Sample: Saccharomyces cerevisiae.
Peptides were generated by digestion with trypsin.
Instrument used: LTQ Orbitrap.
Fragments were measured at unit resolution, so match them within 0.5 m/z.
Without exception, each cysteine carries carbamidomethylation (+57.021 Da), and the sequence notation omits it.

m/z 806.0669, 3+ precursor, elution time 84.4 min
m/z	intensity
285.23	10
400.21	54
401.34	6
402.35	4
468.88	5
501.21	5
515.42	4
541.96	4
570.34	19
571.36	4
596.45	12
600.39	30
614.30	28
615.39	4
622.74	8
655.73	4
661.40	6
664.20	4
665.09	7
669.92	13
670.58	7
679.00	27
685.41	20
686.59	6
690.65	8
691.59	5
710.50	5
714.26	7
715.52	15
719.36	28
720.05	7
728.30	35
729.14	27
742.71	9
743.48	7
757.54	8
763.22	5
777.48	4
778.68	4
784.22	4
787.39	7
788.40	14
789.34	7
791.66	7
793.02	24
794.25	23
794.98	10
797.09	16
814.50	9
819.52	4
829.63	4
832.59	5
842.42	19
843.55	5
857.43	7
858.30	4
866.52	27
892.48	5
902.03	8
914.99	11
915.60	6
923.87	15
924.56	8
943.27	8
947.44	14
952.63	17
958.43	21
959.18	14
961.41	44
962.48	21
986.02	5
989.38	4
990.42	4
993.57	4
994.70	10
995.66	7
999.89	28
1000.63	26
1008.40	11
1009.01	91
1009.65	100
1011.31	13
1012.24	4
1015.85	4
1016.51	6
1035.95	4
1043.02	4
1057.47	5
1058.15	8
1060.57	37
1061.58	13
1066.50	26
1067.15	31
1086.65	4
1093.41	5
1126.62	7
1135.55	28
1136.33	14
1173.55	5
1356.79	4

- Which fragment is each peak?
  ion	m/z
y4	400.21
y6 +GI	570.34
y7 +D	685.41
y8 +E	814.50
y9 +F	961.41
y10 +V	1060.57
y11 +I	1173.55
y16(2+)	902.03
y17(2+) +I	958.43
b4	501.21
b5 +I	614.30
b10(2+)	622.74
b11(2+) +I	679.00
b12(2+) +V	728.30
b14(2+) +FE	866.52
b15(2+) +D	923.87
b16(2+) +G	952.63
b17(2+) +I	1009.01
b11-H2O(2+)	669.92
b12-H2O(2+)	719.36
b13-H2O(2+)	793.02
b15-H2O(2+)	914.99
y3-H2O or b2	285.23
y19(2+) or b9-NH3	1066.50
b20(2+) or y20(2+)	1135.55
y4+i	401.34
y6+i	571.36
b5+i	615.39
y7+i	686.59
y9+i	962.48
y10+i	1061.58

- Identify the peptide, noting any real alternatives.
    FHTDIKPDECIVFEDGIPGVK (98%)